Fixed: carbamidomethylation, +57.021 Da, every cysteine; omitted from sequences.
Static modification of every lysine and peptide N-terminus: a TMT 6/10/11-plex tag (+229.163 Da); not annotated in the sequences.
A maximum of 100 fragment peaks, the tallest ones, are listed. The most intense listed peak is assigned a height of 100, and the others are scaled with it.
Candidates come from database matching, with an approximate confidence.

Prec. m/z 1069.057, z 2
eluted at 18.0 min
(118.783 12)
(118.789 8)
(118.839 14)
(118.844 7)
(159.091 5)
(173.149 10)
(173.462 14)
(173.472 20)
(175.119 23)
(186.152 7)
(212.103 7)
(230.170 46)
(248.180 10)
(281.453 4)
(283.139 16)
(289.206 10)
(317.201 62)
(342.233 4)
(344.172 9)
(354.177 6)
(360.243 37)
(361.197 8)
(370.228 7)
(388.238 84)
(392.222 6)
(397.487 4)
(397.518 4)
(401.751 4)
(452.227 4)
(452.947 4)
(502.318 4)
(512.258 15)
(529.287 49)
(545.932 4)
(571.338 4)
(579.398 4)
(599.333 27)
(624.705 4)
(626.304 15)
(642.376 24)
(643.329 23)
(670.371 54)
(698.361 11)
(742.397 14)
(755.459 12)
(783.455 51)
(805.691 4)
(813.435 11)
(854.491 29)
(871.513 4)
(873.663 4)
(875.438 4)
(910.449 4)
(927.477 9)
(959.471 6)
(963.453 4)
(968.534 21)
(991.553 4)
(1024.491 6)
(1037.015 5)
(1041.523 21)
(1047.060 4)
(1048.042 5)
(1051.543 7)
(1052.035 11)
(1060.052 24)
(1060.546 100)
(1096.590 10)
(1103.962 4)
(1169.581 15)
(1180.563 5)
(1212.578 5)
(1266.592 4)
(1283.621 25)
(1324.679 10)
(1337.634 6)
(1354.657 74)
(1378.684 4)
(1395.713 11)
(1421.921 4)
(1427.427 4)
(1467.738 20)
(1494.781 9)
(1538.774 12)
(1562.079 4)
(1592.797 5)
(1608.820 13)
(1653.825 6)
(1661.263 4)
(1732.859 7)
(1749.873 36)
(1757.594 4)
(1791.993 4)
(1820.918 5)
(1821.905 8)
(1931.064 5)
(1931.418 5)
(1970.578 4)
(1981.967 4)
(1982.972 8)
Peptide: SAPNAIANQNNAVNPAWR, probability 99%
Calculated mass: 2136.1027 Da; Share of listed intensity explained: 79%; Bonds covered: 15 of 17; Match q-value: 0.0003; Protein's organism: Chaetomium thermophilum; Precursor neutral mass: 2136.099 Da; Order taken from the database: P3-N4, P15-A16
Labelled peaks: imm(W) at 159.09 | y1+ at 175.12 | internal PN at 212.10 | tag ion at 230.17 | internal APN at 283.14 | a1+ at 289.21 | b1+ at 317.20 | y2-NH3+ at 344.17 | internal APNA at 354.18 | a2+ at 360.24 | y2+ at 361.20 | b2-H2O+ at 370.23 | b2+ at 388.24 | y4-NH3+ at 512.26 | y4+ at 529.29 | a4+ at 571.34 | b4+ at 599.33 | y5-NH3+ at 626.30 | a5+ at 642.38 | y5+ at 643.33 | b5+ at 670.37 | y6+ at 742.40 | a6+ at 755.46 | b6+ at 783.46 | y7+ at 813.44 | b7+ at 854.49 | y16++ at 875.44 | y8-NH3+ at 910.45 | y8+ at 927.48 | b8+ at 968.53 | y9-NH3+ at 1024.49 | y9+ at 1041.52 | precursor-H2O++ at 1060.05 | precursor-NH3++ at 1060.55 | b9+ at 1096.59 | y10+ at 1169.58 | y11-NH3+ at 1266.59 | y11+ at 1283.62 | b11+ at 1324.68 | y12-NH3+ at 1337.63 | y12+ at 1354.66 | b12-NH3+ at 1378.68 | b12+ at 1395.71 | y13+ at 1467.74 | b13+ at 1494.78 | y14+ at 1538.77 | b14+ at 1608.82 | y16-NH3+ at 1732.86 | y16+ at 1749.87 | y17+ at 1820.92

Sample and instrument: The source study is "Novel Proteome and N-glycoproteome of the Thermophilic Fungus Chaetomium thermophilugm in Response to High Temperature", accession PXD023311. Organism of origin: Thermochaetoides thermophila. Sample conditions: strain: CGMCC 3.17990; material: mycelium; medium: CCM medium; time: 3 days growth; temperature: 30, 50 and 55 °C mixed in one TMT set; fraction: 18. Digestion was done with trypsin. Spectra were acquired by HCD fragmentation; the instrument was Q Exactive Plus.